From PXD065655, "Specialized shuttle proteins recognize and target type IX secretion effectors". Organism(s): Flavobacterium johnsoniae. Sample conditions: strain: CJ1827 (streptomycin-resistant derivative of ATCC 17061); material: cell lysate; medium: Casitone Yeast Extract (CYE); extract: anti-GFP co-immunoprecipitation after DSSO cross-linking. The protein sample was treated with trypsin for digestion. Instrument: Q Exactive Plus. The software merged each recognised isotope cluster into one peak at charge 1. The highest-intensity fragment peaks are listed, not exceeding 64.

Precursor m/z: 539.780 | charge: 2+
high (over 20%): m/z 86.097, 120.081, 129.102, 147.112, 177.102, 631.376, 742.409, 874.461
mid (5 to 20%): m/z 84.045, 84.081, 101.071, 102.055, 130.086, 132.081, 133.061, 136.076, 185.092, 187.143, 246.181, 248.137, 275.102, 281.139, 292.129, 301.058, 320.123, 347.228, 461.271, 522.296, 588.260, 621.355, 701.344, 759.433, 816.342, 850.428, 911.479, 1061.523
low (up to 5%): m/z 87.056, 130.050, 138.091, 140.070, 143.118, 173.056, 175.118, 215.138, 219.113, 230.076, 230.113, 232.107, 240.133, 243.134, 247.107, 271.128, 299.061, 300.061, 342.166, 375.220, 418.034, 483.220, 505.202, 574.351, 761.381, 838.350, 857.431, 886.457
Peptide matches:
* (+57.02)-FDQGINSIK (confidence 0.85)
* anything else (confidence 0.15)
Theoretical neutral mass: 1077.5455 Da
Explained intensity: 64%
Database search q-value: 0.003
Observed mass: 1077.545 Da
Order not shown by the fragments: S7-I8
Assigned peaks:
- 84.045: imm Q-NH3
- 84.081: imm K-NH3
- 86.097: imm L/I
- 87.056: imm N
- 101.071: imm Q
- 120.081: imm F
- 129.102: y1-H2O
- 130.086: y1-NH3
- 147.112: y1
- 177.102: a1
- 292.129: a2
- 320.123: b2
- 347.228: y3
- 461.271: y4
- 505.202: b4
- 574.351: y5
- 631.376: y6
- 742.409: y7-NH3
- 759.433: y7
- 857.431: y8-NH3
- 874.461: y8